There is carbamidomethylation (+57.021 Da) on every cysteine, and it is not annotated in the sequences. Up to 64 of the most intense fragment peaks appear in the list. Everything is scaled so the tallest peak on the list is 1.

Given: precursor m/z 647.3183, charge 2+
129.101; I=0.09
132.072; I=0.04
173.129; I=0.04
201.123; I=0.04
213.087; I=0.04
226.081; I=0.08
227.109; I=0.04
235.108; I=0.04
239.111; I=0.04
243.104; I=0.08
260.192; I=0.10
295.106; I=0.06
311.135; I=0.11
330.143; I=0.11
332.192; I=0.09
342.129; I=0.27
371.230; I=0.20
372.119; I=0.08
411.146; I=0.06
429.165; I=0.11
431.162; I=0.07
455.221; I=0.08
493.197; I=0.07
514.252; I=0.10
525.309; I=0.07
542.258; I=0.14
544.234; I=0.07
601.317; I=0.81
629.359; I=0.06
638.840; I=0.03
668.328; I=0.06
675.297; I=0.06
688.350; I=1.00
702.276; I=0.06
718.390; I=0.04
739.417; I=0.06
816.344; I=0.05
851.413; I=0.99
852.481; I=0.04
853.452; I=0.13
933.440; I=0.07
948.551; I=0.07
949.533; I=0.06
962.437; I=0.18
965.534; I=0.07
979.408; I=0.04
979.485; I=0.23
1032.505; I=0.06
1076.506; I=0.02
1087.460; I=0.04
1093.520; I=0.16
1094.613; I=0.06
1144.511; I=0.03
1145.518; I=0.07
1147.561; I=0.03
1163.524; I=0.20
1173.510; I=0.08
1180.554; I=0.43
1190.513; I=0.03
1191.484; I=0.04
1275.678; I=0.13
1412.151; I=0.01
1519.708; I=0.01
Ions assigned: 260.19 y2, 601.32 y5, 688.35 y6, 851.41 y7, 979.49 y8, 1093.52 y9, 1180.55 y10, 201.12 b2, 129.10 y1-18, 371.23 y3-18, 962.44 y8-17, 1076.51 y9-17, 1163.52 y10-17, 675.30 b6-18, 173.13 a2, 213.09 internal-PD, 330.14 internal-SNQ, 342.13 internal-PDE
Candidates: {"ISNQYSPDEIK": "99%"}
Theoretical neutral mass: 1292.6248 Da; Matched intensity: 63%; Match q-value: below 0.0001; Observed mass: 1292.622 Da; Order not fixed by the main ion series: P7-E9, I10-K11

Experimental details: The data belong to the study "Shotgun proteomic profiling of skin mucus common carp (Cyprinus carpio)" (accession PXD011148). The sample material stems from Cyprinus carpio. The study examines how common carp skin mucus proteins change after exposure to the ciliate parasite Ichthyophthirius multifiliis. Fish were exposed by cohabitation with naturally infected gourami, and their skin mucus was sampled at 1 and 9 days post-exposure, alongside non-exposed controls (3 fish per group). The sample: material: skin mucus; treatment: Ichthyophthirius multifiliis exposure by cohabitation; time: 1 day post-exposure; group: exposed 1 day. The sample was digested using trypsin. Instrument for these spectra: TripleTOF 5600.